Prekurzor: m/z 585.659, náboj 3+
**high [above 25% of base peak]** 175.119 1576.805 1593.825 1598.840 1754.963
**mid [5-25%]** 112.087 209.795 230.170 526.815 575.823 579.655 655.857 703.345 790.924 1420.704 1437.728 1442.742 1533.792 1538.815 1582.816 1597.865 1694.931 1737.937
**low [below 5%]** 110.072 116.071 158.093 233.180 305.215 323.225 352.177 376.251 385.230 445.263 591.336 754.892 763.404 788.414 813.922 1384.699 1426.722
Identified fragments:
m/z 175.119: y1
m/z 445.263: y3
m/z 703.345: y5
m/z 352.177: y5++
m/z 376.251: b1
m/z 526.815: b4++
m/z 591.336: b5++
m/z 655.857: b6++
m/z 790.924: b8++
m/z 158.093: y1-NH3
m/z 579.655: parent-H2O+++
m/z 1754.963: parent
m/z 112.087: imm. R-NH3
m/z 305.215: intact tag
Match: [+304.2071]-AEK[+304.2071]DEENRR
Match probability: 0.99
Alternatives: none found
Calculated mass: 1753.9568 Da; Explained intensity: 35%; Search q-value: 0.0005; Taxon: Python bivittatus; Observed mass: 1753.955 Da

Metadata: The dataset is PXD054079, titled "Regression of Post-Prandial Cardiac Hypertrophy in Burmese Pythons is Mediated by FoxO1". The sample comes from Python bivittatus. Sample details: material: heart ventricle tissue; mixed: pooled feeding timepoints (TMT multiplex). Digestion of the proteins employed trypsin. The data come from Q Exactive HF-X. The software merged each recognised isotope cluster into one peak at charge 1.